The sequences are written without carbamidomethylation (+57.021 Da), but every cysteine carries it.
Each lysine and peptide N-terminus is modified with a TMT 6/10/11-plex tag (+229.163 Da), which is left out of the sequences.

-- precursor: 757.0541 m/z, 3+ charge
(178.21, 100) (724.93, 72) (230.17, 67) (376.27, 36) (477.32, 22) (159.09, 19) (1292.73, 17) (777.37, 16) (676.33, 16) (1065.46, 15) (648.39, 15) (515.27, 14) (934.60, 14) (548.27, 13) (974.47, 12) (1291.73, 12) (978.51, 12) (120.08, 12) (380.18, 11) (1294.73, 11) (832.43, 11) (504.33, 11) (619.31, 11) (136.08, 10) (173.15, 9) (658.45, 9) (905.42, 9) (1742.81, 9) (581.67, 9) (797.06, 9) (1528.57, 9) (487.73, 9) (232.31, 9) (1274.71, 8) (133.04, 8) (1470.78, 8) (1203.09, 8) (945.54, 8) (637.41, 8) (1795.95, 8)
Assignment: CASAGTQCLISGWGNTK (0.99)
Calculated monoisotopic mass: 2268.1397 Da
Cleavages seen: 10 of 16
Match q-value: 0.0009
Taxon: Bos taurus
Neutral mass: 2268.140 Da
Peptide ends: one end was not made by the enzyme
Residues whose order the peaks leave open: C1-S3, S11-W13, G14-N15
Fragment assignments: 376.27 = y(1)+ | 477.32 = y(2)+ | 648.39 = y(4)+ | 978.51 = y(7)+ | 548.27 = b(3)+ | 619.31 = b(4)+ | 676.33 = b(5)+ | 777.37 = b(6)+ | 905.42 = b(7)+ | 1065.46 = b(8)+ | 515.27 = int(QCLI) | 133.04 = immonium C(cam) | 159.09 = immonium W | 230.17 = intact tag

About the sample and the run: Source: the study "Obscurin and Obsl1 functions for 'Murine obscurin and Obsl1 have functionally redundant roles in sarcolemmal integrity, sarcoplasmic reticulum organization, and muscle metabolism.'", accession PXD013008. Species of origin: Mus musculus. Proteins were proteolysed with trypsin. Setup: LTQ Orbitrap Elite, HCD.